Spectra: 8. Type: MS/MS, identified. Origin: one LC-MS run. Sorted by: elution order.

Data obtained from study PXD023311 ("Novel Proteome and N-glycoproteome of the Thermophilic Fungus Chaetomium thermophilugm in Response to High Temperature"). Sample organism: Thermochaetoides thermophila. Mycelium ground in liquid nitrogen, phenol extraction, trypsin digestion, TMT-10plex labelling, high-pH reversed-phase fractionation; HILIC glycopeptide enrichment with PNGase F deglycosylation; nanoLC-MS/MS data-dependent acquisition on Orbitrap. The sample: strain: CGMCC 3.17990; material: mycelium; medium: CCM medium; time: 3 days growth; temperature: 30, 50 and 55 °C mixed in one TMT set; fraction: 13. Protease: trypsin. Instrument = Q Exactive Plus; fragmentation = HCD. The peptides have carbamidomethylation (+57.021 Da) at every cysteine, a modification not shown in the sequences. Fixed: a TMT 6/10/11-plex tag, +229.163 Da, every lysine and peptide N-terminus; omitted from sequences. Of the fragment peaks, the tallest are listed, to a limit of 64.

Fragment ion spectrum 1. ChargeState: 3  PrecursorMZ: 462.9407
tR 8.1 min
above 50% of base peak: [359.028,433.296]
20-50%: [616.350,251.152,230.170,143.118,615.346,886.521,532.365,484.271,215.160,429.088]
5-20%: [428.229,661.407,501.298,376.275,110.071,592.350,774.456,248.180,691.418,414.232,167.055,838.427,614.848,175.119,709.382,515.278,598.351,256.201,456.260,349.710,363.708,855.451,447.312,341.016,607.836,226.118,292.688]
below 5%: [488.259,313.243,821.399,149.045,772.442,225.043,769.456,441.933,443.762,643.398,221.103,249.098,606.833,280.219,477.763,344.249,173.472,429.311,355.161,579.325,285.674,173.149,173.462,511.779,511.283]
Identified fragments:
| m/z | ion |
|---|---|
| 376.275 | y1 |
| 433.296 | y2 |
| 532.365 | y3 |
| 661.407 | y4 |
| 886.521 | y6 |
| 443.762 | y6²⁺ |
| 501.298 | b2 |
| 251.152 | b2²⁺ |
| 598.351 | b3 |
| 363.708 | b4²⁺ |
| 855.451 | b5 |
| 428.229 | b5²⁺ |
| 477.763 | b6²⁺ |
| 643.398 | y4-H2O |
| 772.442 | y5-NH3 |
| 484.271 | b2-NH3 |
| 709.382 | b4-NH3 |
| 838.427 | b5-NH3 |
| 355.161 | internal PQE |
| 230.170 | intact tag |
Sequence: RDPQEVGK (prob. 99%)
Monoisotopic mass: 1385.8033 Da | Explained intensity: 41% | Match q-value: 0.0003

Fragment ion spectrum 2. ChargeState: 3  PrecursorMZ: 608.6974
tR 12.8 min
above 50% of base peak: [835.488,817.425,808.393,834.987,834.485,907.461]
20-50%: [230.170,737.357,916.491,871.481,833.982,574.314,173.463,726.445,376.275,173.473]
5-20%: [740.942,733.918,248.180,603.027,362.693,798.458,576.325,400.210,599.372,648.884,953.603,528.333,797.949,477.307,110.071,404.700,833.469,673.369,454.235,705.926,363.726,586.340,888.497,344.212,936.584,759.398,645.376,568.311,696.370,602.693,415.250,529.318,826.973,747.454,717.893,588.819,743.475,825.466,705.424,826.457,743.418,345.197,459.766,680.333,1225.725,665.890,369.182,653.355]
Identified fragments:
| m/z | ion |
|---|---|
| 376.275 | y1 |
| 743.475 | y4 |
| 953.603 | y6 |
| 477.307 | y6²⁺ |
| 1225.725 | y9 |
| 648.884 | y10²⁺ |
| 705.424 | y11²⁺ |
| 740.942 | y12²⁺ |
| 344.212 | b1 |
| 415.250 | b2 |
| 528.333 | b3 |
| 599.372 | b4 |
| 743.418 | b6 |
| 871.481 | b7 |
| 726.445 | y4-NH3 |
| 363.726 | y4-NH3²⁺ |
| 936.584 | y6-NH3 |
| 602.693 | parent-H2O³⁺ |
| 603.027 | parent-NH3³⁺ |
| 230.170 | intact tag |
| 705.926 | y11²⁺ 13C |
Sequence: NALASGQPLPNRK (prob. 99%)
Monoisotopic mass: 1823.0783 Da | Explained intensity: 25% | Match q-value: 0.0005

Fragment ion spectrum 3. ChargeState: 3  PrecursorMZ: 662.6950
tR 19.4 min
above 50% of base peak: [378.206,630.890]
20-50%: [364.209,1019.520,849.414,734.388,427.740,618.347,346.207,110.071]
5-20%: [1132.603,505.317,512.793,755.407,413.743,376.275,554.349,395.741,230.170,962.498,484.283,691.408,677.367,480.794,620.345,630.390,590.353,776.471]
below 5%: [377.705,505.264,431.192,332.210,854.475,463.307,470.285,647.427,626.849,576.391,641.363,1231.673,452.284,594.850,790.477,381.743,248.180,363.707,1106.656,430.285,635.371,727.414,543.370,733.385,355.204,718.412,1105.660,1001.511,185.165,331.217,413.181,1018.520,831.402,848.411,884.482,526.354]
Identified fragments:
| m/z | ion |
|---|---|
| 376.275 | y1 |
| 505.317 | y2 |
| 620.345 | y3 |
| 677.367 | y4 |
| 734.388 | y5 |
| 849.414 | y6 |
| 962.498 | y7 |
| 1019.520 | y8 |
| 1132.603 | y9 |
| 1231.673 | y10 |
| 505.264 | b3 |
| 618.347 | b4 |
| 755.407 | b5 |
| 378.206 | b5²⁺ |
| 854.475 | b6 |
| 427.740 | b6²⁺ |
| 484.283 | b7²⁺ |
| 512.793 | b8²⁺ |
| 626.849 | b10²⁺ |
| 831.402 | y6-H2O |
| 1001.511 | y8-H2O |
| 554.349 | b4-CH4SO |
| 691.408 | b5-CH4SO |
| 790.477 | b6-CH4SO |
| 590.353 | a4 |
| 727.414 | a5 |
| 641.363 | parent-CH4SO³⁺ |
| 110.071 | Imm-H |
| 230.170 | intact tag |
Sequence: AM(ox)GLHVIGIDGGDEK (prob. 99%)
Monoisotopic mass: 1985.0658 Da | Explained intensity: 67% | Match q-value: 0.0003

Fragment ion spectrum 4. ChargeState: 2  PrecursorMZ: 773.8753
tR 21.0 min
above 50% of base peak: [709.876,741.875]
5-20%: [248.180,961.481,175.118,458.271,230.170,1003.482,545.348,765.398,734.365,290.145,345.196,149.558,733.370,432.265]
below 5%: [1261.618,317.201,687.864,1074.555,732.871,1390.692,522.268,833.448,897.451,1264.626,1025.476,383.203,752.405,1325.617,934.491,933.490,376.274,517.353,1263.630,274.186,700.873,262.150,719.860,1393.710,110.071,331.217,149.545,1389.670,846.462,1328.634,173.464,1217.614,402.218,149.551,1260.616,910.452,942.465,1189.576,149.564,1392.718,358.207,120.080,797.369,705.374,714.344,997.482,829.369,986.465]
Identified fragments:
| m/z | ion |
|---|---|
| 175.118 | y1 |
| 274.186 | y2 |
| 522.268 | y4 |
| 897.451 | y7 |
| 345.196 | b1 |
| 402.218 | b2 |
| 797.369 | b5 |
| 910.452 | b6 |
| 1025.476 | b7 |
| 358.207 | y3-NH3 |
| 458.271 | y4-CH4SO |
| 833.448 | y7-CH4SO |
| 934.491 | y8-CH4SO |
| 733.370 | b5-CH4SO |
| 961.481 | b7-CH4SO |
| 317.201 | a1 |
| 997.482 | a7 |
| 741.875 | parent-CH4SO²⁺ |
| 120.080 | Imm-F |
| 230.170 | intact tag |
Sequence: DGM(ox)TFLDM(ox)TVR (prob. 90%)
Monoisotopic mass: 1545.7370 Da | Explained intensity: 38% | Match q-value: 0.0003

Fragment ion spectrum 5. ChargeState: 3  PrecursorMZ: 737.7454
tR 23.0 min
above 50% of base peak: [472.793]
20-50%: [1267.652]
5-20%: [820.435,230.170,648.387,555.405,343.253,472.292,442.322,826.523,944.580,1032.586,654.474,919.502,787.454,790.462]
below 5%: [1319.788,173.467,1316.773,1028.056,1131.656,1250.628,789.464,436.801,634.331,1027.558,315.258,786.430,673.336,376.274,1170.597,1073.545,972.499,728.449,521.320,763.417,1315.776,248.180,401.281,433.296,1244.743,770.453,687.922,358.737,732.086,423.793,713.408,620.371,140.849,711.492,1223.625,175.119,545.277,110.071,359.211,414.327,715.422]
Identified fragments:
| m/z | ion |
|---|---|
| 175.119 | y1 |
| 545.277 | y5 |
| 673.336 | y6 |
| 972.499 | y8 |
| 1073.545 | y9 |
| 1170.597 | y10 |
| 1267.652 | y11 |
| 634.331 | y11²⁺ |
| 359.211 | b1 |
| 358.737 | b2²⁺ |
| 944.580 | b4 |
| 472.793 | b4²⁺ |
| 521.320 | b5²⁺ |
| 620.371 | b7²⁺ |
| 713.408 | b8²⁺ |
| 1250.628 | y11-NH3 |
| 230.170 | intact tag |
Sequence: EKLDPPTWLQQNAGR (prob. 99%)
Monoisotopic mass: 2210.2213 Da | Explained intensity: 56% | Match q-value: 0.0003

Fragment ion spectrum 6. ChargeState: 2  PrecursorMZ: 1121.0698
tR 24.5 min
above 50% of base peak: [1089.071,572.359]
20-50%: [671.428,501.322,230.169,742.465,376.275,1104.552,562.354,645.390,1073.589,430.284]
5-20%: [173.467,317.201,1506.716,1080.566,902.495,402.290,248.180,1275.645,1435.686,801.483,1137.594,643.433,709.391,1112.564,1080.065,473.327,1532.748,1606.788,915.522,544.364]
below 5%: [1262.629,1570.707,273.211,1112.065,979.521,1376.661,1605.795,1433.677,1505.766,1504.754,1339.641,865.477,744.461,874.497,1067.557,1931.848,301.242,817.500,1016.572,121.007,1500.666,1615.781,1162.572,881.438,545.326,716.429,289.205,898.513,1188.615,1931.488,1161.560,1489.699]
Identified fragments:
| m/z | ion |
|---|---|
| 376.275 | y1 |
| 562.354 | y2 |
| 709.391 | y3 |
| 865.477 | y5 |
| 979.521 | y6 |
| 1080.566 | y7 |
| 1137.594 | y8 |
| 1339.641 | y10 |
| 1570.707 | y12 |
| 317.201 | b1 |
| 430.284 | b2 |
| 501.322 | b3 |
| 572.359 | b4 |
| 671.428 | b5 |
| 742.465 | b6 |
| 902.495 | b7 |
| 1104.552 | b9 |
| 1262.629 | b11 |
| 1376.661 | b12 |
| 1433.677 | b13 |
| 1532.748 | b14 |
| 545.326 | y2-NH3 |
| 645.390 | y3-CH4SO |
| 744.461 | y4-CH4SO |
| 801.483 | y5-CH4SO |
| 915.522 | y6-CH4SO |
| 1016.572 | y7-CH4SO |
| 1073.589 | y8-CH4SO |
| 1188.615 | y9-CH4SO |
| 1275.645 | y10-CH4SO |
| 1435.686 | y11-CH4SO |
| 1506.716 | y12-CH4SO |
| 1615.781 | b15-CH4SO |
| 289.205 | a1 |
| 402.290 | a2 |
| 473.327 | a3 |
| 544.364 | a4 |
| 643.433 | a5 |
| 874.497 | a7 |
| 1504.754 | a14 |
| 1089.071 | parent-CH4SO²⁺ |
| 1112.065 | parent-H2O²⁺ |
| 1112.564 | parent-NH3²⁺ |
| 230.169 | intact tag |
| 1505.766 | a14 13C |
Sequence: SLAAVACSDGTNGVM(ox)WK (prob. 99%)
Monoisotopic mass: 2240.1335 Da | Explained intensity: 89% | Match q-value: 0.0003

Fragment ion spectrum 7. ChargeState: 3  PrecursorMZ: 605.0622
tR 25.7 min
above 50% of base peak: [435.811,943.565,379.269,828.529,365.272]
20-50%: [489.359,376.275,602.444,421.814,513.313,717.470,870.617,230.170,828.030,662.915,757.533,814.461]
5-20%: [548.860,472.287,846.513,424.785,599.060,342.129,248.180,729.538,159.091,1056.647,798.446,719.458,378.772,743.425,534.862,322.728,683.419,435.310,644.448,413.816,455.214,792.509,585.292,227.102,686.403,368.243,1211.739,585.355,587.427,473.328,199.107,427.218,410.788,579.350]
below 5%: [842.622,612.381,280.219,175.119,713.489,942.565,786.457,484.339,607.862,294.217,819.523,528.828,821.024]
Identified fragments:
| m/z | ion |
|---|---|
| 376.275 | y1 |
| 489.359 | y2 |
| 602.444 | y3 |
| 717.470 | y4 |
| 846.513 | y5 |
| 943.565 | y6 |
| 472.287 | y6²⁺ |
| 1056.647 | y7 |
| 528.828 | y7²⁺ |
| 587.427 | b1 |
| 294.217 | b1²⁺ |
| 644.448 | b2 |
| 322.728 | b2²⁺ |
| 757.533 | b3 |
| 379.269 | b3²⁺ |
| 870.617 | b4 |
| 435.811 | b4²⁺ |
| 484.339 | b5²⁺ |
| 548.860 | b6²⁺ |
| 1211.739 | b7 |
| 662.915 | b8²⁺ |
| 719.458 | b9²⁺ |
| 729.538 | a3 |
| 842.622 | a4 |
| 599.060 | parent-H2O³⁺ |
| 199.107 | internal PE-CO |
| 227.102 | internal PE |
| 342.129 | internal PED |
| 455.214 | internal LPED |
| 230.170 | intact tag |
Sequence: KGILPEDILK (prob. 99%)
Monoisotopic mass: 1812.1693 Da | Explained intensity: 63% | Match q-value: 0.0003

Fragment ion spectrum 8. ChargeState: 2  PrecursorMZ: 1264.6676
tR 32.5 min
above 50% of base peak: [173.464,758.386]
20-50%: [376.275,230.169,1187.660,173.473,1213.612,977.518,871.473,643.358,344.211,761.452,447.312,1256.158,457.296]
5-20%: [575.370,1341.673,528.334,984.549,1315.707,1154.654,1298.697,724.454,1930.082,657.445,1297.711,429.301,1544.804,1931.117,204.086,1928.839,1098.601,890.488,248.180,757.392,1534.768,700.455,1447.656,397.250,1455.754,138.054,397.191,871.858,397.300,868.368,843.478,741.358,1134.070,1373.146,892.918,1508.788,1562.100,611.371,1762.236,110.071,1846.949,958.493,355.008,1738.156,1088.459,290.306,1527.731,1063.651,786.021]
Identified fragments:
| m/z | ion |
|---|---|
| 376.275 | y1 |
| 447.312 | y2 |
| 575.370 | y3 |
| 761.452 | y4 |
| 890.488 | y5 |
| 977.518 | y6 |
| 1187.660 | y8 |
| 1315.707 | y9 |
| 1544.804 | y11 |
| 344.211 | b1 |
| 457.296 | b2 |
| 528.334 | b3 |
| 643.358 | b4 |
| 758.386 | b5 |
| 871.473 | b6 |
| 984.549 | b7 |
| 1098.601 | b8 |
| 1213.612 | b9 |
| 1341.673 | b10 |
| 1297.711 | y9-H2O |
| 1298.697 | y9-NH3 |
| 741.358 | b5-NH3 |
| 1534.768 | b12-NH3 |
| 429.301 | a2 |
| 843.478 | a6 |
| 1256.158 | parent-NH3²⁺ |
| 230.169 | intact tag |
Sequence: NLADDLLNDQPISEWQAK (prob. 99%)
Monoisotopic mass: 2527.3324 Da | Explained intensity: 60% | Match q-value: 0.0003